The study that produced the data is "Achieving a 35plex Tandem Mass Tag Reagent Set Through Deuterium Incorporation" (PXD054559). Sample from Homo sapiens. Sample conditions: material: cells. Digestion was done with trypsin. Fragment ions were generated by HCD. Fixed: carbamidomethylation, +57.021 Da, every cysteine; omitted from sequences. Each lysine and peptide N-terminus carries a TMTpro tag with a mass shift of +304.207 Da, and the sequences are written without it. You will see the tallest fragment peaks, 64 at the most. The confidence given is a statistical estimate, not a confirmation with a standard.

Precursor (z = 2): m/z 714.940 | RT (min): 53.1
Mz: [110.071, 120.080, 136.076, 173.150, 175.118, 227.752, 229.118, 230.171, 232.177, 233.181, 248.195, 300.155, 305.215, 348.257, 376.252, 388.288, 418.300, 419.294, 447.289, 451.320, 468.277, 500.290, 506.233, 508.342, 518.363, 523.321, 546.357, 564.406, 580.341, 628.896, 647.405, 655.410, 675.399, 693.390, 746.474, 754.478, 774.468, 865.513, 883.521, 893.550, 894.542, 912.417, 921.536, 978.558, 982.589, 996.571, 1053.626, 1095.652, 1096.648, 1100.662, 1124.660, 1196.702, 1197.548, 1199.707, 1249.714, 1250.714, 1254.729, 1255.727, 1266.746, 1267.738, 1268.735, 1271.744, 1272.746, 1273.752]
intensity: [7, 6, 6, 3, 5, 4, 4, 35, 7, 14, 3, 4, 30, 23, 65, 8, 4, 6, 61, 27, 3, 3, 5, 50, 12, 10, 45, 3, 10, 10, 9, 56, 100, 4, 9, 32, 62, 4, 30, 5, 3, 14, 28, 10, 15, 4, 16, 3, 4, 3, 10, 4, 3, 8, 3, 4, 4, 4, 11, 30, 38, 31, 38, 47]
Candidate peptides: {"AAVEVFGK": 0.99}
Calculated mass: 1427.8633 Da; Bond coverage: 7 of 7
Peak labels: [(120.08, "Imm-F"), (229.12, "VE internal"), (300.16, "AVE internal"), (305.22, "cleaved tag"), (348.26, "a(1)"), (376.25, "b(1)"), (419.29, "a(2)"), (447.29, "b(2)"), (451.32, "y(1)"), (508.34, "y(2)"), (518.36, "a(3)"), (546.36, "b(3)"), (647.41, "a(4)"), (655.41, "y(3)"), (675.40, "b(4)"), (746.47, "a(5)"), (754.48, "y(4)"), (774.47, "b(5)"), (865.51, "y(5)-H2O"), (883.52, "y(5)"), (921.54, "b(6)"), (978.56, "b(7)"), (982.59, "y(6)"), (1053.63, "y(7)")]